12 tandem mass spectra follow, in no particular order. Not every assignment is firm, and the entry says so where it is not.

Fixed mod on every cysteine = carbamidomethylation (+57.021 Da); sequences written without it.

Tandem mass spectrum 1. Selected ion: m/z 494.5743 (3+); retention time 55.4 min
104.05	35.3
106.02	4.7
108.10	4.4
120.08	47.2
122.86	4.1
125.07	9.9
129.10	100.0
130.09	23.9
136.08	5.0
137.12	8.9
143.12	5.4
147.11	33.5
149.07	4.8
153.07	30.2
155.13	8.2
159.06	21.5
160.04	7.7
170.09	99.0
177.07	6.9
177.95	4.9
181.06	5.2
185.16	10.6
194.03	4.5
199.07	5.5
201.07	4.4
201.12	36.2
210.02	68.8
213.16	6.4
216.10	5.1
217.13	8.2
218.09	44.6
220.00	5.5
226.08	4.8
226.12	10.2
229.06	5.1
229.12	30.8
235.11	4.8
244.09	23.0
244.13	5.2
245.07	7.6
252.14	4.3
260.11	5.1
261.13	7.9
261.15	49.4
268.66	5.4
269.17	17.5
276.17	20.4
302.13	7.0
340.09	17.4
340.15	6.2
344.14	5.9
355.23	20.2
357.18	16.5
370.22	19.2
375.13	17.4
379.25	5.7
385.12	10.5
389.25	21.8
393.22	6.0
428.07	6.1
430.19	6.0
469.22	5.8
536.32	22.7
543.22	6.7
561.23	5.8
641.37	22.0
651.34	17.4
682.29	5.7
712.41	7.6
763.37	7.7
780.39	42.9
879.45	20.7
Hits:
#1 NMQDLVEDFKNK picked at isotope +1: 90%
Theoretical neutral mass: 1479.7028 Da; Precursor neutral mass: 1480.701 Da (M+1 peak)
Assignments:
imm M 104.05
imm F 120.08
y1-H2O 129.10
y1-NH3 130.09
y1 147.11
a2 218.09
b2-NH3 229.06
y2-NH3 244.13
y2 261.15
y4 2+ 268.66
int. VED 344.14
int. QDL 357.18
int. MQD 375.13
y3 389.25
y4 536.32
y5 651.34
y6 780.39
y7 879.45

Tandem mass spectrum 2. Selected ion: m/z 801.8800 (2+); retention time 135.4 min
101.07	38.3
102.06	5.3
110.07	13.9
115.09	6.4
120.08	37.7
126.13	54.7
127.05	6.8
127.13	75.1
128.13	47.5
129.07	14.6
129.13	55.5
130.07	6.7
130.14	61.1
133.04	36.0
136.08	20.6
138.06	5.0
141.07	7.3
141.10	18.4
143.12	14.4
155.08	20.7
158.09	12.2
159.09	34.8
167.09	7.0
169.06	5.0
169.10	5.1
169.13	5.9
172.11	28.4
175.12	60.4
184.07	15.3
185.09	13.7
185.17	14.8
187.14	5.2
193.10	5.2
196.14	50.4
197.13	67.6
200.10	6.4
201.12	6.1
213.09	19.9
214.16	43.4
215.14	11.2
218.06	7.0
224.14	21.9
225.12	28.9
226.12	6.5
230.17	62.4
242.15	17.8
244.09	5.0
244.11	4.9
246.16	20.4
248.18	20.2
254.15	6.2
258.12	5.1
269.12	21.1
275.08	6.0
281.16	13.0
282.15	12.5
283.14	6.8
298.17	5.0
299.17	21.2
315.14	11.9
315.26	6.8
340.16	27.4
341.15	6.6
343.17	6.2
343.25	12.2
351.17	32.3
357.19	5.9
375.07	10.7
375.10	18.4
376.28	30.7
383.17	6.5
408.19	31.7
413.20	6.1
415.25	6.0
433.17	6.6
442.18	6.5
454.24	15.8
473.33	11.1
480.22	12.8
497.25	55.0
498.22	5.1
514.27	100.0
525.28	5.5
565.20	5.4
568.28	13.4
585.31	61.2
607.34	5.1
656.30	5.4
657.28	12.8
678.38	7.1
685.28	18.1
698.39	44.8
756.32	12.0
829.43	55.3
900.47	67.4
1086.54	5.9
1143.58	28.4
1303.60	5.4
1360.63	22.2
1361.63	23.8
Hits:
#1 QLGCGWAMLAPGNAR picked at isotope +1: 90%
Theoretical neutral mass: 1600.7603 Da; Precursor neutral mass: 1601.745 Da (M+1 peak)
Assignments:
a1 101.07
imm C(cam) 133.04
y1-NH3 158.09
imm W 159.09
y1 175.12
a2 214.16
b2-H2O 224.14
b2-NH3 225.12
int. APG 226.12
b2 242.15
y2 246.16
int. PGN 269.12
int. GCG 275.08
b3-H2O 281.16
b3-NH3 282.15
b3 299.17
int. GWA 315.14
int. APGN 340.16
y3-NH3 343.17
b4-NH3 442.18
y5-NH3 497.25
b5-H2O 498.22
y5 514.27
y6-NH3 568.28
y6 585.31
b6-NH3 685.28
y7 698.39
b7-NH3 756.32
y8 829.43
y9 900.47
y10 1086.54
y11 1143.58
y12 1303.60
y13 1360.63
y13 isotope 1361.63

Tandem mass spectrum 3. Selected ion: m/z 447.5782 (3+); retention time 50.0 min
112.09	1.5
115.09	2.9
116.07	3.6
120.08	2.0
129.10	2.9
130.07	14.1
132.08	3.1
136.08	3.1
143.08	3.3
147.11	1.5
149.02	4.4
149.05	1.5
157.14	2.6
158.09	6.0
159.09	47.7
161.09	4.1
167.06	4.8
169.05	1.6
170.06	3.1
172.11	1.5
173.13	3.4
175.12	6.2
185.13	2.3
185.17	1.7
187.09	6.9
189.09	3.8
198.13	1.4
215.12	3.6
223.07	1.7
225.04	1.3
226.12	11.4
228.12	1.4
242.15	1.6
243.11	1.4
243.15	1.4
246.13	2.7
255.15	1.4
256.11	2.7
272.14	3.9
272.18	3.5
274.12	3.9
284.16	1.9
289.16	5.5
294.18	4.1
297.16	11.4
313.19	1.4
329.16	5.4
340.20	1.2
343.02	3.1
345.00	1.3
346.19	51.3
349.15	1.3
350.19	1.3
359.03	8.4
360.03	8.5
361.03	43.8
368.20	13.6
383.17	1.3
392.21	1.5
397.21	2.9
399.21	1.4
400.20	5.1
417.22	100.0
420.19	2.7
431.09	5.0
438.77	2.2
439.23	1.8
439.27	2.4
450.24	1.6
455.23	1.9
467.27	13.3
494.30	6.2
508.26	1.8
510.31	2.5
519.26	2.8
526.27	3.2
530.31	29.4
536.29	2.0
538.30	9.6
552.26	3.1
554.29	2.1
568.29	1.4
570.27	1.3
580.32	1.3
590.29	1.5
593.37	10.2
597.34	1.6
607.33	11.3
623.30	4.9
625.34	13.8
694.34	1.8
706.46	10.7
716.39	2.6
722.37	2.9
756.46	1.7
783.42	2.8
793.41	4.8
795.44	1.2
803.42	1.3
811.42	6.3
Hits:
#1 PQAAVASWLAGGGR: 99%
Theoretical neutral mass: 1339.6997 Da; Precursor neutral mass: 1339.713 Da
Assignments:
imm R-NH3 112.09
int. AA-CO 115.09
int. AA 143.08
int. LA-CO 157.14
y1-NH3 158.09
imm W 159.09
y1 175.12
int. LA 185.13
a2 198.13
y2-NH3 215.12
b2 226.12
int. AAV 242.15
int. AGGG 243.11
int. SW-CO 246.13
int. SW-H2O 256.11
y3-NH3 272.14
int. SW 274.12
y3 289.16
b3 297.16
int. AAVA 313.19
y4-NH3 329.16
a4 340.20
y4 346.19
b4-H2O 350.19
b4 368.20
y5-NH3 400.20
y5 417.22
a5 439.27
b5-NH3 450.24
b5 467.27
a6 510.31
y6 530.31
b6 538.30
a7 597.34
b7-H2O 607.33
b7 625.34
y7 716.39
a8 783.42
b8-H2O 793.41
y8 803.42
b8 811.42

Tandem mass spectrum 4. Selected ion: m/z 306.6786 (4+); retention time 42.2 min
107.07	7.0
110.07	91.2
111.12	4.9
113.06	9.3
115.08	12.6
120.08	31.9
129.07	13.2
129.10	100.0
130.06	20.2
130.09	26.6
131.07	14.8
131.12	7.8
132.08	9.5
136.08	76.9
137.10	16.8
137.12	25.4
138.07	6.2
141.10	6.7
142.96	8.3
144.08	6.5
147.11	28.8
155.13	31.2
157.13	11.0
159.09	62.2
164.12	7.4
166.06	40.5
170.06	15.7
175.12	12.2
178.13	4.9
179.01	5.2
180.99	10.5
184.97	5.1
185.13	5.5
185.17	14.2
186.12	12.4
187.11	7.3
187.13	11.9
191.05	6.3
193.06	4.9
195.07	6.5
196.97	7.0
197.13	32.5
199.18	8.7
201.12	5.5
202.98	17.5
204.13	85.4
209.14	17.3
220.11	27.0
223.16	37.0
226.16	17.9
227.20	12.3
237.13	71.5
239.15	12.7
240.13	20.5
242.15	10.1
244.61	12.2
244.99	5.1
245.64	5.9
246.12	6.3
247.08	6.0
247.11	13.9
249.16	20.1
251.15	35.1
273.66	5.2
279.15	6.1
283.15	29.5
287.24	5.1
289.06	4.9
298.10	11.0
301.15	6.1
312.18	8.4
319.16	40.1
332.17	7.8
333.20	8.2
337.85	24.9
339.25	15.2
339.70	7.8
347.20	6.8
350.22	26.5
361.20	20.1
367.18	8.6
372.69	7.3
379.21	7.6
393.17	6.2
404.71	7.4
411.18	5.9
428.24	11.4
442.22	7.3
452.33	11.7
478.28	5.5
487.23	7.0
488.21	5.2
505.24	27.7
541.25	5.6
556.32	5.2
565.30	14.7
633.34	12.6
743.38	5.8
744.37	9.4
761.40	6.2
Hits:
#1 LVHIQKWDGK: 99%
Theoretical neutral mass: 1222.6822 Da; Precursor neutral mass: 1222.685 Da
Assignments:
imm H 110.07
y1-H2O 129.10
y1-NH3 130.09
y1 147.11
imm W 159.09
a2 185.17
y2-H2O 186.12
y2-NH3 187.11
y2 204.13
y4-NH3 2+ 244.61
y3-H2O 301.15
y3 319.16
y8 3+ 337.85
b3 350.22
y6-NH3 2+ 372.69
int. HIQ 379.21
int. VHIQ 478.28
y4-H2O 487.23
y4-NH3 488.21
y4 505.24
int. IQKW 556.32
y5 633.34
y6-H2O 743.38
y6-NH3 744.37

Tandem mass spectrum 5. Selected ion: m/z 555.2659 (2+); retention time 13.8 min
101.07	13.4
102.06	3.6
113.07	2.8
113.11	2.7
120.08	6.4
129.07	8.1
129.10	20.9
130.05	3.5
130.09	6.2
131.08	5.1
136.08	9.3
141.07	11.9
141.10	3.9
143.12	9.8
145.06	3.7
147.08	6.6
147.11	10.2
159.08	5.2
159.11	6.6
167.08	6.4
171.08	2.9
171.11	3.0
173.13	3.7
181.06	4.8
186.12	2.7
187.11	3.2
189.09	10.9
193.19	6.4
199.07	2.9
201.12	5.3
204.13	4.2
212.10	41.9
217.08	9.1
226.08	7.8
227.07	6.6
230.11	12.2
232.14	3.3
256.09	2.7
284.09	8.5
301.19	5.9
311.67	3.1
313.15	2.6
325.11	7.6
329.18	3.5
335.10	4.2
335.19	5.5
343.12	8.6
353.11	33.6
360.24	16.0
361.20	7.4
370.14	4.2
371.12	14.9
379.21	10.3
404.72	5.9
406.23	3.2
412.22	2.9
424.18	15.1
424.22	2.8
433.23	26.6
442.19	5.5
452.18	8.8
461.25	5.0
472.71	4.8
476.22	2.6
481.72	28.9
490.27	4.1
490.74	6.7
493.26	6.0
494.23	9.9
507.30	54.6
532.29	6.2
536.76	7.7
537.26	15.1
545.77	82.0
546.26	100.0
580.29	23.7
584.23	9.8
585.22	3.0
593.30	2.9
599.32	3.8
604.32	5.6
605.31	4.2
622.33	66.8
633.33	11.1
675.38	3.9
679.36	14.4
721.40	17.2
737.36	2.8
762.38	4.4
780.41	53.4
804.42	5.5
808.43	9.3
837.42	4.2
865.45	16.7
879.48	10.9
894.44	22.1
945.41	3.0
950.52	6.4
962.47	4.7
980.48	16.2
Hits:
#1 QDGSVDFGRK picked at isotope +1: 65%
#2 Q[+0.9840]DGSVDFGRK: 20%
Precursor neutral mass: 1108.517 Da (M+1 peak)
Assignments for the first candidate:
a1 101.07
imm F 120.08
y1-H2O 129.10
y1-NH3 130.09
int. GS 145.06
y1 147.11
int. SV-CO 159.11
int. SV 187.11
b2-H2O 226.08
b2-NH3 227.07
b3-NH3 284.09
y5 2+ 311.67
y3 360.24
y6 2+ 361.20
b4-H2O 370.14
b4-NH3 371.12
y7 2+ 404.72
y8-H2O 2+ 424.22
y8 2+ 433.23
b9-H2O 2+ 472.71
int. DFGR 476.22
b9 2+ 481.72
y9 2+ 490.74
y4 507.30
prec-H2O 2+ 545.77
prec-NH3 2+ 546.26
b6-H2O 584.23
y5-H2O 604.32
y5-NH3 605.31
y5 622.33
y6 721.40
y7 808.43
y8 865.45
b9-NH3 945.41
y9-H2O 962.47
y9 980.48

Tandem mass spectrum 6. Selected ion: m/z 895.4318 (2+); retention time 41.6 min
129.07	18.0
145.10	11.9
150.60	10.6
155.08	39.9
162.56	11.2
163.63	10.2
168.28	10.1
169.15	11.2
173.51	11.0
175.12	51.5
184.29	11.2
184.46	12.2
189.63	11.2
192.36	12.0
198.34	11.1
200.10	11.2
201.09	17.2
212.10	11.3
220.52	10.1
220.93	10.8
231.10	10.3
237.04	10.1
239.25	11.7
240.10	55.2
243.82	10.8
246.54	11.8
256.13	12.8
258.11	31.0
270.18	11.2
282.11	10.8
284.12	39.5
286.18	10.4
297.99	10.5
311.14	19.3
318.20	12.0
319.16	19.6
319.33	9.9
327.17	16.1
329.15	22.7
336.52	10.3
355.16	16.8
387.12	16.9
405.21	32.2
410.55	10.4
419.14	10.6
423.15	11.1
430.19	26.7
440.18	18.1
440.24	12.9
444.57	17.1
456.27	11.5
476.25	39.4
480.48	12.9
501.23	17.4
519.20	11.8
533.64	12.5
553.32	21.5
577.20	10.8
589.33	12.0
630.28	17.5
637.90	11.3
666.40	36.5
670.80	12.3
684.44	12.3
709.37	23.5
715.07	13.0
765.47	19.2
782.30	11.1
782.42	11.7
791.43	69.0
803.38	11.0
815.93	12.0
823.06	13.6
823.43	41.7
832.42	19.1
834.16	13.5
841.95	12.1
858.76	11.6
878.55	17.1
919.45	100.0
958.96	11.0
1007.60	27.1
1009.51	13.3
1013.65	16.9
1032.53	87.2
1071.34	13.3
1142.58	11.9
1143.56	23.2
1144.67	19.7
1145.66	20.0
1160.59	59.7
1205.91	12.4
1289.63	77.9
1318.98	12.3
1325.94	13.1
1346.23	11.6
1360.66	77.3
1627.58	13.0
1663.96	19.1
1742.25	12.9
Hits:
#1 ATQ[+0.9840]QAEQLSNELATER: 95%
Theoretical neutral mass: 1788.8490 Da; Precursor neutral mass: 1788.849 Da
Assignments:
a2 145.10
b2-H2O 155.08
y1 175.12
b3-H2O 284.12
int. LAT 286.18
int. Q[+0.9840]QA 329.15
y3 405.21
b4 430.19
y4 476.25
b5 501.23
y5 589.33
b6 630.28
y7 832.42
y8 919.45
y9 1032.53
y10-H2O 1142.58
y10-NH3 1143.56
y10 1160.59
y11 1289.63
y12 1360.66

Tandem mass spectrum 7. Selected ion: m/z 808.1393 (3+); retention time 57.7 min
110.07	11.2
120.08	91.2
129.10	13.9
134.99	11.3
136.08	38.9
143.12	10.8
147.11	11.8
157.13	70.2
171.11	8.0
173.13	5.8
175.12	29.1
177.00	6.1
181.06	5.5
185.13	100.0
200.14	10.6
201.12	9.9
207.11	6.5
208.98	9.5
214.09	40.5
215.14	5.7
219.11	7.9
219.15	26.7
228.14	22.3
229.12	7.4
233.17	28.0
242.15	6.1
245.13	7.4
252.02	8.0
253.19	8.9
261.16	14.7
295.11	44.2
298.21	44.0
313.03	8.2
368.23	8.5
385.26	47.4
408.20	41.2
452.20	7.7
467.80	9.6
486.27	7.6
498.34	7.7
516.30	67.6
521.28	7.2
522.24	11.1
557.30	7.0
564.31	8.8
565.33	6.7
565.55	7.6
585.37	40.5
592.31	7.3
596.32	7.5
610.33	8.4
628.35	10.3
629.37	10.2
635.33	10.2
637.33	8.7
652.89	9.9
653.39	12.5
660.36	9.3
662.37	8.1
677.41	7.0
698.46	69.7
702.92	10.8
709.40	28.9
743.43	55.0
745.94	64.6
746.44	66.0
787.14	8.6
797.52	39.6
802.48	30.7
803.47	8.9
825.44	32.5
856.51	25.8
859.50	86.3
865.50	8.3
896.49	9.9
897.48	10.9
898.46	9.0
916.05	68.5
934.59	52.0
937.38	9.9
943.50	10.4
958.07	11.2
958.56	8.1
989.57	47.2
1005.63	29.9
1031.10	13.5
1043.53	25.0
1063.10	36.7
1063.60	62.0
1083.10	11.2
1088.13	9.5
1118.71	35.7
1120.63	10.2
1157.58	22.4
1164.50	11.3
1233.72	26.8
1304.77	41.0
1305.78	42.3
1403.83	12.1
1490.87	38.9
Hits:
#1 AIIFM[+15.9949]INLSVADLAHVLSLPLR: 99%
Theoretical neutral mass: 2421.3818 Da; Precursor neutral mass: 2421.396 Da
Assignments:
imm H 110.07
imm F 120.08
int. VA-CO 143.12
a2 157.13
int. VA 171.11
int. LS-CO 173.13
y1 175.12
b2 185.13
int. IN-CO 200.14
int. LS 201.12
int. IN 228.14
int. DL 229.12
int. IF-CO 233.17
int. IF 261.16
int. FM[+15.9949] 295.11
b3 298.21
y3-NH3 368.23
y3 385.26
int. IFM[+15.9949] 408.20
y8 2+ 467.80
y4 498.34
int. IIFM[+15.9949] 521.28
int. FM[+15.9949]IN 522.24
y5 585.37
b5 592.31
y12 2+ 652.89
y12 2+ isotope 653.39
y6 698.46
y14 2+ 745.94
y14 2+ isotope 746.44
y7 797.52
y15 2+ 802.48
y16 2+ 859.50
y17 2+ 916.05
y8 934.59
y18 2+ 989.57
y9 1005.63
y19-CH4SO 2+ 1031.10
y19 2+ 1063.10
y19 2+ isotope 1063.60
y10 1118.71
y11 1233.72
y12 1304.77
y12 isotope 1305.78
y13 1403.83
y14 1490.87

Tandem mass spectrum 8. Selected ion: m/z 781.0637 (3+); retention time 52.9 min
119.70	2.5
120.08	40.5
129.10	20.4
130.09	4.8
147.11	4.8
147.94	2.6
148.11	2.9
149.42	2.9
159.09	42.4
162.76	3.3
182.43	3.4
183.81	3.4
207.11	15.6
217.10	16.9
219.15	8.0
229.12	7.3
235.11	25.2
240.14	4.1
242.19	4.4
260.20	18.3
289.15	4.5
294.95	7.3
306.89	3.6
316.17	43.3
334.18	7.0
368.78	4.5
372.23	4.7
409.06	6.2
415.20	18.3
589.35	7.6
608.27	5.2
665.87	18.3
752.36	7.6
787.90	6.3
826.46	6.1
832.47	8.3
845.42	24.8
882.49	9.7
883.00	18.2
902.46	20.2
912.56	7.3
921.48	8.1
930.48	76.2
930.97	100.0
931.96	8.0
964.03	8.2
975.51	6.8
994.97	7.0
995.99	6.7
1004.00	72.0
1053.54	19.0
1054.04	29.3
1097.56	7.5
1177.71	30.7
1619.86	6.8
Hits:
#1 FSVFGIDEDERNVSTGVVELK picked at isotope +1: 90%
Theoretical neutral mass: 2339.1645 Da; Precursor neutral mass: 2340.169 Da (M+1 peak)
Assignments:
imm F 120.08
y1-H2O 129.10
y1-NH3 130.09
y1 147.11
a2 207.11
b2-H2O 217.10
int. ID 229.12
b2 235.11
y2-H2O 242.19
y2 260.20
b3-H2O 316.17
b3 334.18
y12 2+ 665.87
y14 2+ 787.90
y8 832.47
y15 2+ 845.42
y17-H2O 2+ 921.48
y17 2+ 930.48
y17 2+ isotope 930.97
y18 2+ 1004.00
y19 2+ 1053.54
y19 2+ isotope 1054.04

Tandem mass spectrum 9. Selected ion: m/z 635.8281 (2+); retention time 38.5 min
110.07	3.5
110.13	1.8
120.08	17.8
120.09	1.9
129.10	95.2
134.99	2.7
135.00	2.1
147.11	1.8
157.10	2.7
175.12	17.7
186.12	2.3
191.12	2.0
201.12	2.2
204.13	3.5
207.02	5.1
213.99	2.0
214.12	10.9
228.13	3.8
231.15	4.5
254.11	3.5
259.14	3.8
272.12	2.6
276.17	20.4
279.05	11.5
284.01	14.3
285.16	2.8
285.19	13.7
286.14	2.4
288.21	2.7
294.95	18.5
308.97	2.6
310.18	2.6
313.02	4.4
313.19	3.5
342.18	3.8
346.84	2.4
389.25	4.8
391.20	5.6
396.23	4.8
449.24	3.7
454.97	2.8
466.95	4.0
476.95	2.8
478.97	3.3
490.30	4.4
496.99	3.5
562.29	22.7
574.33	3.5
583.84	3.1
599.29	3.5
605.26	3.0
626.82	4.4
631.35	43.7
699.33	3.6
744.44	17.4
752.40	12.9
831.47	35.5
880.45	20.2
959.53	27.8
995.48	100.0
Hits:
#1 FKDQDFTTLR: 99%
Theoretical neutral mass: 1269.6354 Da; Precursor neutral mass: 1269.642 Da
Assignments:
imm F 120.08
y1 175.12
b2-NH3 259.14
b2 276.17
y2 288.21
y3 389.25
b3 391.20
y4 490.30
y9 2+ 562.29
prec-H2O 2+ 626.82
y6 752.40
y7 880.45
y8 995.48

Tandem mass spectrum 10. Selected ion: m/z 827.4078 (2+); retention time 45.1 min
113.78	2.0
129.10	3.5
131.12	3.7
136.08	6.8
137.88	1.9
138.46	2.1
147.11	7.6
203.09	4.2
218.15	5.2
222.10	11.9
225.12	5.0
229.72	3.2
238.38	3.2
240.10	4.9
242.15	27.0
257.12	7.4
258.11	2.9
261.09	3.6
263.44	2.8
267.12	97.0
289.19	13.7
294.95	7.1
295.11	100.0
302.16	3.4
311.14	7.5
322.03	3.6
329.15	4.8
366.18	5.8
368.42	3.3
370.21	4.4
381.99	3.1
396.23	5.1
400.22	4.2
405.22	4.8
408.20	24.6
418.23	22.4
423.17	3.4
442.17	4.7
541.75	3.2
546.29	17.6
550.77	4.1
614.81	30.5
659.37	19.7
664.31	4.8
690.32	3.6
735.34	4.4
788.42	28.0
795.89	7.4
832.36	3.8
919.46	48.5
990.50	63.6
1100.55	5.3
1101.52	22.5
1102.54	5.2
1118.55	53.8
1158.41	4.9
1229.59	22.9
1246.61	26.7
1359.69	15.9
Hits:
#1 MYIQQAMELQEAAK: 99%
Theoretical neutral mass: 1652.7902 Da; Precursor neutral mass: 1652.801 Da
Assignments:
y1-H2O 129.10
imm Y 136.08
y1 147.11
int. AM 203.09
y2 218.15
int. QE-H2O 240.10
int. IQ 242.15
int. QQ 257.12
int. QE 258.11
int. ME 261.09
a2 267.12
y3 289.19
b2 295.11
int. QEA-H2O 311.14
int. QEA 329.15
int. IQQ 370.21
y4-H2O 400.22
b3 408.20
y4 418.23
y5 546.29
y10-H2O 2+ 550.77
y11-H2O 2+ 614.81
y6 659.37
b5 664.31
b6 735.34
y7 788.42
y8 919.46
y9 990.50
y10-H2O 1100.55
y10-NH3 1101.52
y10 1118.55
y11-NH3 1229.59
y11 1246.61
y12 1359.69

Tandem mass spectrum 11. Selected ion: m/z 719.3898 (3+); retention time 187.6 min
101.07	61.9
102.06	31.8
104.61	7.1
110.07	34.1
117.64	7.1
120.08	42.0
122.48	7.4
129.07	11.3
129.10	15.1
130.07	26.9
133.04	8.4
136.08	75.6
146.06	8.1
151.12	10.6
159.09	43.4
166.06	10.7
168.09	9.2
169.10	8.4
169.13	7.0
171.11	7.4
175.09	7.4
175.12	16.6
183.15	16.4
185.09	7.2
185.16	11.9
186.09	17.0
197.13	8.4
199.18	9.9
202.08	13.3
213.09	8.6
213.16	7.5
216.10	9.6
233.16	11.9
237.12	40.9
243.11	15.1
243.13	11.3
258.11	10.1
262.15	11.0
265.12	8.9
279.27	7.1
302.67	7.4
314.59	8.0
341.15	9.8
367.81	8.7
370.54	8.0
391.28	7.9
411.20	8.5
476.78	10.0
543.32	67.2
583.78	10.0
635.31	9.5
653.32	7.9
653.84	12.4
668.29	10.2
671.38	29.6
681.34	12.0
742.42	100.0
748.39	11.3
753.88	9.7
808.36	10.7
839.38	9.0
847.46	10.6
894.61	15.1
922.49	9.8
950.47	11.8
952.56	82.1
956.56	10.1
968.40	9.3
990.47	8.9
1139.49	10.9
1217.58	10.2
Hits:
#1 TYQELLVNQNPIAQPLASR picked at isotope +1: 90%
Theoretical neutral mass: 2154.1433 Da; Precursor neutral mass: 2155.148 Da (M+1 peak)
Assignments:
imm Q 101.07
imm E 102.06
imm Y 136.08
y1 175.12
a2 237.12
y2 262.15
b2 265.12
y9 2+ 476.78
y5 543.32
b5 635.31
y6 671.38
y7 742.42
b6 748.39
b7 847.46
y9 952.56

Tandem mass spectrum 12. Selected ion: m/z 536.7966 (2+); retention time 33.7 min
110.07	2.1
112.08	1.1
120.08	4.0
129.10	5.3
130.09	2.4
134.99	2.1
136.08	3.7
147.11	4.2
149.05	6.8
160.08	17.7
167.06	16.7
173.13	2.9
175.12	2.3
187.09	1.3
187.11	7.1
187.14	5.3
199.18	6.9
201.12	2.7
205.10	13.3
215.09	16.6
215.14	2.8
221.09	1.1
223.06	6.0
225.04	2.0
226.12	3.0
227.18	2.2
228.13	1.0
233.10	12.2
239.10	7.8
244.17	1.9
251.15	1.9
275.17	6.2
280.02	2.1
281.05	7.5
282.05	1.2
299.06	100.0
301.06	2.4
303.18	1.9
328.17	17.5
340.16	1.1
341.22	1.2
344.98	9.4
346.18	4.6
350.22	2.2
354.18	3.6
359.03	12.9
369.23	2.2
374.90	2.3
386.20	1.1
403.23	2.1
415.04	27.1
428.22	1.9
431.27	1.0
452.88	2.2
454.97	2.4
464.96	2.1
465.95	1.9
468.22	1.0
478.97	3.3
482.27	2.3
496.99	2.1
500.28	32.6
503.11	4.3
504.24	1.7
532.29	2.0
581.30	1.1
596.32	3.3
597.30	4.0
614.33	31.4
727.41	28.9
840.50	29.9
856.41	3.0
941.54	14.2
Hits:
#1 MTLINPQGAK: 99%
Theoretical neutral mass: 1071.5747 Da; Precursor neutral mass: 1071.579 Da
Assignments:
y1-H2O 129.10
y1-NH3 130.09
y1 147.11
int. TL-CO 187.14
int. LI-CO 199.18
y2-NH3 201.12
a2 205.10
b2-H2O 215.09
int. TL 215.14
int. PQ 226.12
int. LI 227.18
int. IN 228.13
b2 233.10
y3 275.17
b3-H2O 328.17
int. NPQ 340.16
int. LIN 341.22
b3 346.18
int. PQGA 354.18
y4-NH3 386.20
y4 403.23
y5 500.28
y6-NH3 597.30
y6 614.33
y7 727.41
y8 840.50
y9 941.54

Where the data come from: Material from Homo sapiens was analysed. The protease here was trypsin. Acquired with HCD fragmentation.